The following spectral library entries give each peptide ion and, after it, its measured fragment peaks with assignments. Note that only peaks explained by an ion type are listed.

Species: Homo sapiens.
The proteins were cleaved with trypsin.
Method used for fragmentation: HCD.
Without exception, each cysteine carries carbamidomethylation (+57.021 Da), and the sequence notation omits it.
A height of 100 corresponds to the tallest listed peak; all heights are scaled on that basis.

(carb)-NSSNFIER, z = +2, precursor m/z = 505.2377
[852.4214:100] [y7]
[678.3574:73] [y5]
[175.1190:68] [y1]
[564.3141:64] [y4]
[765.3890:64] [y6]
[417.2452:47] [y3]
[304.1612:37] [y2]
[158.0561:32] [b1]
[661.3304:21] [y5-NH3]
[102.0554:20] [immonium E]
[245.0883:12] [b2]
[202.0824:12] [SN internal]
Est. probability: 99%

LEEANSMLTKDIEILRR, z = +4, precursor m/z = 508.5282
[215.1388:100] [a2]
[628.8862:79] [y10(2+)]
[794.9453:75] [y13(2+)]
[737.9254:61] [y12(2+)]
[572.3461:60] [y9(2+)]
[243.1333:57] [b2]
[694.4078:51] [y11(2+)]
[830.4615:43] [y14(2+)]
[400.2609:35] [y6(2+)]
[530.2993:28] [y13(3+)]
[553.9796:27] [y14(3+)]
[175.1188:25] [y1]
[596.9938:21] [y15(3+)]
[102.0553:21] [immonium E]
[492.2862:19] [y12(3+)]
[640.0034:13] [y16(3+)]
[457.7747:12] [y7(2+)]
Est. probability: 99%